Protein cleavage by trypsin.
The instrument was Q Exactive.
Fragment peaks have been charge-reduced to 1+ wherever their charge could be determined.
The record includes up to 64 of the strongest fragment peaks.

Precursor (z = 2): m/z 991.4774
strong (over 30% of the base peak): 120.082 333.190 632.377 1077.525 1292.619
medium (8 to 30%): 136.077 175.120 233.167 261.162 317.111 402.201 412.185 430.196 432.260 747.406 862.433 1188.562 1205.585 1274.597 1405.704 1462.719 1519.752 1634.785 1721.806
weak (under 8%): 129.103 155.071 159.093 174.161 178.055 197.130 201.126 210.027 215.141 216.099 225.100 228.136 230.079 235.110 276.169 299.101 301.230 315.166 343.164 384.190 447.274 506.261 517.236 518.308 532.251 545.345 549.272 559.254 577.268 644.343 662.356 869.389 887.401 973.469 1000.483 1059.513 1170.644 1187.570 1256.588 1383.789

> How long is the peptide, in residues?
Residue count: 19.

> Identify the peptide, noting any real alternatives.
LFSDGGLSQSQDDSIVGTR (near certain)

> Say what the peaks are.
175.120	y(1) +R
276.169	y(2) +T
333.190	y(3) +G
432.260	y(4) +V
545.345	y(5) +I
632.377	y(6) +S
747.406	y(7) +D
862.433	y(8) +D
1077.525	y(10) +SQ
1205.585	y(11) +Q
1292.619	y(12) +S
1405.704	y(13) +L
1462.719	y(14) +G
1519.752	y(15) +G
1634.785	y(16) +D
1721.806	y(17) +S
261.162	b(2) +LF
577.268	b(6)
973.469	y(9)-NH3
1059.513	y(10)-H2O
1187.570	y(11)-H2O
1188.562	y(11)-NH3
1274.597	y(12)-H2O
559.254	b(6)-H2O
233.167	a(2)
549.272	a(6)
201.126	int(LS)
216.099	int(SQ)
228.136	int(GGL)
230.079	int(DGG)
235.110	int(FS)
315.166	int(GGLS)
317.111	int(SDGG)
343.164	int(DGGL)
120.082	imm(F)

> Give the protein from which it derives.
Rap guanine nucleotide exchange factor 6 (RAPGEF6, Q8TEU7), residues 692 to 710.

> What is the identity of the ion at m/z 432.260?
The peak at m/z 432.260 is assigned to y(4), which represents the last 4 residues (VGTR), charge 1+.

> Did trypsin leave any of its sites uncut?
The peptide contains none.